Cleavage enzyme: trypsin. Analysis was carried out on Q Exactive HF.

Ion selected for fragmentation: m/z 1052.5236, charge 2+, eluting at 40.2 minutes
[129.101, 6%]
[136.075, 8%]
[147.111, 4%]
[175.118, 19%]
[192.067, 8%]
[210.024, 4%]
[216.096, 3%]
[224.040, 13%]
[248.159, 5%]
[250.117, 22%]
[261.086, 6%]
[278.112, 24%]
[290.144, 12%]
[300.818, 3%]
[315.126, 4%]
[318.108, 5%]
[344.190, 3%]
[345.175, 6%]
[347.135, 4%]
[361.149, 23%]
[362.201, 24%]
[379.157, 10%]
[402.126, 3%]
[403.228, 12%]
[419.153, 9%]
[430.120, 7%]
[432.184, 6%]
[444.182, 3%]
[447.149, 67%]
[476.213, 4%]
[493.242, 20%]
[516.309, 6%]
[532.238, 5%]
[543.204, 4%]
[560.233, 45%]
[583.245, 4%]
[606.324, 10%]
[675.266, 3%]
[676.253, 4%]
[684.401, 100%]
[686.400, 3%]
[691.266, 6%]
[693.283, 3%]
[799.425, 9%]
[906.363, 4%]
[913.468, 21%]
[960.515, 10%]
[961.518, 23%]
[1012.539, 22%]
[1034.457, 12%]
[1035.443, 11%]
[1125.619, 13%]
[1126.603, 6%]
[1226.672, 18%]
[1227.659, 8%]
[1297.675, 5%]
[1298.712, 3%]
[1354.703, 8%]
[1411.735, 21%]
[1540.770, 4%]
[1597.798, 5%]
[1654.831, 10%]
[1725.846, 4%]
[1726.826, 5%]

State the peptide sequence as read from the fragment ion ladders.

Precursor at m/z 1052.5236 and 2+, hence neutral mass 2103.033 Da.

The y series goes from the C-terminus, and its starting value is water plus a proton (19.018):
y1 175.118: +156.100 = R
y2 290.144: +115.026 = D
y3 403.228: +113.084 = L/I
y4 516.309: +113.081 = L/I
y6 684.401: +168.092 = a mass that would fit A + P
y7 799.425: +115.024 = D
y8 913.468: +114.043 = N
y9 1012.539: +99.071 = V
y10 1125.619: +113.080 = L/I
y11 1226.672: +101.053 = T
y(n) 1411.735: +185.063 = a mass that would fit A + N, or G + Q
y(n) 1540.770: +129.035 = E
y(n) 1597.798: +57.028 = G
y(n) 1654.831: +57.033 = G
MH+ minus the last y ion: 449.21 = a gap of unknown composition

Series: b; read from: N-terminus; start: a proton (1.007):
b2 278.112: +277.105 = a mass that would fit N + Y
b3 379.157: +101.045 = T
b(n) 693.283: +314.126 = a mass that would fit Q + W

The complement of y 1654.831 lies 71.06 from b 379.157: A

Combined: {277.105}TAGGE{185.063}TLVND{168.092}LLDR. These steps give only the mass of each gap. Leu and Ile weigh the same, so both are written L.

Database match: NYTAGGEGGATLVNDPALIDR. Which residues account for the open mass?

- NY: calculated 277.106, observed 277.105
- GGA: calculated 185.080, observed 185.063
- PA: calculated 168.090, observed 168.092
Whole peptide: calculated 2103.023 Da, measured 2103.033.

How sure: confident
Ions assigned:
immonium Y: 136.075
y1: 175.118
a2: 250.117
b2-NH3: 261.086
b2: 278.112
y2: 290.144
int(AGGE): 315.126
b3-H2O: 361.149
b3: 379.157
y3: 403.228
b4-H2O: 432.184
y4: 516.309
b7-H2O: 675.266
b7-NH3: 676.253
y6: 684.401
b7: 693.283
y7: 799.425
y8: 913.468
y9: 1012.539
y10: 1125.619
y11: 1226.672
y13: 1354.703
y14: 1411.735
y15: 1540.770
y16: 1597.798
y17: 1654.831
y18: 1725.846